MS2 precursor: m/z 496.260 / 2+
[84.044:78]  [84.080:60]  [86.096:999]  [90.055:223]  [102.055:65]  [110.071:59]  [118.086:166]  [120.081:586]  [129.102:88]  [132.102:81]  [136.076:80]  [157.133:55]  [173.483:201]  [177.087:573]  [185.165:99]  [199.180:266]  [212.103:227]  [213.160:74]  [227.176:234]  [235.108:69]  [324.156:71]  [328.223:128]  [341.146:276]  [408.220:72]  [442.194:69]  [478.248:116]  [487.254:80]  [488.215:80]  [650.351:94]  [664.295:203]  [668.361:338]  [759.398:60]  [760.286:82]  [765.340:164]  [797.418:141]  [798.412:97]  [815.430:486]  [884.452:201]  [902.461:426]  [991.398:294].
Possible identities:
* ILTPNEFSA: secure, 99%
Mods: none; Molecular formula: C45H70N10O15; Calculated monoisotopic mass: 990.5022 Da; Intensity explained: 78%; Bonds covered: 5 of 8; From protein: Potassium voltage-gated channel subfamily KQT member 5 (KCNQ5, Q9NR82); Residues: 691-699; Taxon: Homo sapiens; Order not fixed by the main ion series: P4-E6
Annotated peaks:
L/I immonium	86.096
F immonium	120.081
y2	177.087
b7	815.430
b8	902.461
b6	668.361
int PNE	341.146
a2	199.180
b2	227.176
int PN	212.103
y1	90.055
y6	664.295
b8-H2O	884.452
y7	765.340
b7-H2O	797.418
b3	328.223
b6-H2O	650.351
int PNEF	488.215
parent-H2O²⁺	487.254
E-H2O immonium	84.044
y3	324.156
int TPNE	442.194
int FS	235.108
E immonium	102.055

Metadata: The sample analysed here came from Homo sapiens. Was there a digestion step? No, the peptides were measured without protease treatment. The measurements were made on Orbitrap Fusion.